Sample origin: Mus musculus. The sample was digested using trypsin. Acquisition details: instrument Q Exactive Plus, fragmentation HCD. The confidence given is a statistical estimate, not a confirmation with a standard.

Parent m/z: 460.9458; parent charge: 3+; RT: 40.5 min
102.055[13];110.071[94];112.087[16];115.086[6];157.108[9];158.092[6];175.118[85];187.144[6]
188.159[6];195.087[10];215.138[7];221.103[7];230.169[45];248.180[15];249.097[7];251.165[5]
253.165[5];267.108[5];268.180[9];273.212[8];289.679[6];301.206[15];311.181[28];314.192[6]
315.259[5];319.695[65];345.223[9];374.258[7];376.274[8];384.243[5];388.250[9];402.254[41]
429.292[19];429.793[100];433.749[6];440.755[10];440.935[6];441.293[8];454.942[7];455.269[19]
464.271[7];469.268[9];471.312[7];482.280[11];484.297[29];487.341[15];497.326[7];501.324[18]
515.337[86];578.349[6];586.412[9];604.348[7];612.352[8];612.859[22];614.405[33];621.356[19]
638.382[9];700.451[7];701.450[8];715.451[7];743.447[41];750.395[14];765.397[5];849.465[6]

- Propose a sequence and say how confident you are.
  #1 [+229.1629]-ATLVEHGIRR (confident)

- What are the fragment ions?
  * 102.055 = imm. E
* 110.071 = imm. H
* 112.087 = imm. R-17
* 157.108 = y1-18
* 158.092 = y1-17
* 175.118 = y1
* 187.144 = TL-28 internal
* 195.087 = HG internal
* 215.138 = TL internal
* 230.169 = cleaved tag
* 249.097 = EH-18 internal
* 251.165 = y4^2
* 267.108 = EH internal
* 273.212 = a1
* 301.206 = b1
* 311.181 = y5-17^2
* 314.192 = y2-17
* 319.695 = y5^2
* 374.258 = a2
* 384.243 = b2-18
* 402.254 = b2
* 433.749 = y7^2
* 440.755 = b6^2
* 454.942 = prec-18^3
* 455.269 = prec-17^3
* 464.271 = HGIR internal
* 469.268 = b7^2
* 484.297 = y4-17
* 487.341 = a3
* 497.326 = b3-18
* 501.324 = y4
* 515.337 = b3
* 586.412 = a4
* 614.405 = b4
* 621.356 = y5-17
* 638.382 = y5
* 715.451 = a5
* 743.447 = b5
* 750.395 = y6-17
* 849.465 = y7-17